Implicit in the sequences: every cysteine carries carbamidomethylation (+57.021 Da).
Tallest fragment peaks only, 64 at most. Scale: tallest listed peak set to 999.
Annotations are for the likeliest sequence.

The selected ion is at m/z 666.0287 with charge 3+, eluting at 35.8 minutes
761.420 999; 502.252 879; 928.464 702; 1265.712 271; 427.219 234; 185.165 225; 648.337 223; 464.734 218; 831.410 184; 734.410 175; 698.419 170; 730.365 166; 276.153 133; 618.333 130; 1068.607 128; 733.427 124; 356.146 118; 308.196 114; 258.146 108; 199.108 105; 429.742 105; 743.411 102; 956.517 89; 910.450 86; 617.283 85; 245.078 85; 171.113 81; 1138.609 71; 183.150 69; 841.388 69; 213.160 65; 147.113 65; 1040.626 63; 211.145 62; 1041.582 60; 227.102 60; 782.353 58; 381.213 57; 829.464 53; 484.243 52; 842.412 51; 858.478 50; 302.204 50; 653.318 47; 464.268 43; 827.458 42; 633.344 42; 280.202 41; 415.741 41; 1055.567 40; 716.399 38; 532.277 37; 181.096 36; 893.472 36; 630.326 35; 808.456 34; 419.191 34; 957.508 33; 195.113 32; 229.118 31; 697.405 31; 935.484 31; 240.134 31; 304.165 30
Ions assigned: b7 (761.42), y4 (502.25), y8 (928.46), b4-17 (427.22), b6 (648.34), y8^2+ (464.73), y7 (831.41), y6 (730.37), y2 (276.15), y11^2+ (618.33), b10 (1068.61), a7 (733.43), PEE internal (356.15), LPP internal (308.20), y2-18 (258.15), PT internal (199.11), b8^2+ (429.74), b7-18 (743.41), y8-18 (910.45), y5 (617.28), PT-28 internal (171.11), y10 (1138.61), LP-28 internal (183.15), y1 (147.11), LP internal (211.15), PE internal (227.10), b7^2+ (381.21), b5-17 (484.24), b8 (858.48), PTLDPE internal (653.32), PT-18 internal (181.10), b6-18 (630.33), DVGF internal (419.19), PP internal (195.11), LD internal (229.12), VGF internal (304.17)
Possible peptides:
#1 KTDVGFLPPLPTLDPEEK, confident, 99%
Modifications: none | Formula: C92H146N20O29 | Theoretical neutral mass: 1995.0565 Da | Precursor mass error: +3.9 ppm | Intensity explained: 74% | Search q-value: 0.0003 | Neutral mass: 1995.064 Da

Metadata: Species of origin: Ursus arctos arctos. The sample: material: blood plasma (EDTA); extract: 50K MWCO filter permeate. Enzyme used for proteolysis: trypsin. Acquisition: HCD on Q Exactive HF.